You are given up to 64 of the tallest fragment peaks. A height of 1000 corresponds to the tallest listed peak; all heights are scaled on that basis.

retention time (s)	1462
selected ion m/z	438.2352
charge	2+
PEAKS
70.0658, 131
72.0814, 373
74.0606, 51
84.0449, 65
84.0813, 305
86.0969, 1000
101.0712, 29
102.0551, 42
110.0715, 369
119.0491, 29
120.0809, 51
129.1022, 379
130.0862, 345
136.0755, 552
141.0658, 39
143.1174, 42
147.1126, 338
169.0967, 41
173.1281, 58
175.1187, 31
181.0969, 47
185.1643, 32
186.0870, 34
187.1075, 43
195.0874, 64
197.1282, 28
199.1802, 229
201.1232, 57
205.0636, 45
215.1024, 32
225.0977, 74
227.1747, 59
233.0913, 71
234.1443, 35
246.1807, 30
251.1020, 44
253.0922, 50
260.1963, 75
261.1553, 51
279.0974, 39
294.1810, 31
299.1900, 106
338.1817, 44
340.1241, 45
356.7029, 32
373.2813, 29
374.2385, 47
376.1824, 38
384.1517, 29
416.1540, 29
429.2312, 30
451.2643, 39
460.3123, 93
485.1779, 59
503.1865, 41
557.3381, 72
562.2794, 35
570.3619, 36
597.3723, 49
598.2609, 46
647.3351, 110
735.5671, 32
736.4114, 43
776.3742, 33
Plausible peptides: {"YDHSLLK": 0.99}
Modifications: none; Formula: C40H62N10O12; From protein: Fibrinogen alpha chain (fga, A0A671UFZ0); Location: 103-109; Taxon: Sparus aurata; Residues whose order the peaks leave open: none
Marked peaks:
  84.0813 K-NH3 immonium
  86.0969 L/I immonium
  110.0715 H immonium
  129.1022 y1-H2O
  130.0862 y1-NH3
  136.0755 Y immonium
  147.1126 y1
  173.1281 SL-CO internal
  199.1802 LL-CO internal
  201.1232 SL internal
  225.0977 HS internal
  227.1747 LL internal
  251.1020 a2
  253.0922 DH internal
  260.1963 y2
  279.0974 b2
  299.1900 y5++
  338.1817 HSL internal
  340.1241 DHS internal
  356.7029 y6++
  373.2813 y3
  416.1540 b3
  429.2312 parent-H2O++
  451.2643 HSLL internal
  460.3123 y4
  485.1779 b4-H2O
  503.1865 b4
  597.3723 y5
  598.2609 b5-H2O

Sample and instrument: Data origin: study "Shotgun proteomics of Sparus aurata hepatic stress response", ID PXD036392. This sample is of Sparus aurata origin. Label-free shotgun proteomics of gilthead seabream liver to characterise the hepatic stress response. Three separate trials (overcrowding, repeated net handling with air exposure, and hypoxia) each compared a control group with a challenged group in triplicate tanks, with two fish sampled per tank. Digestion was done with trypsin. Instrument of acquisition: Q Exactive.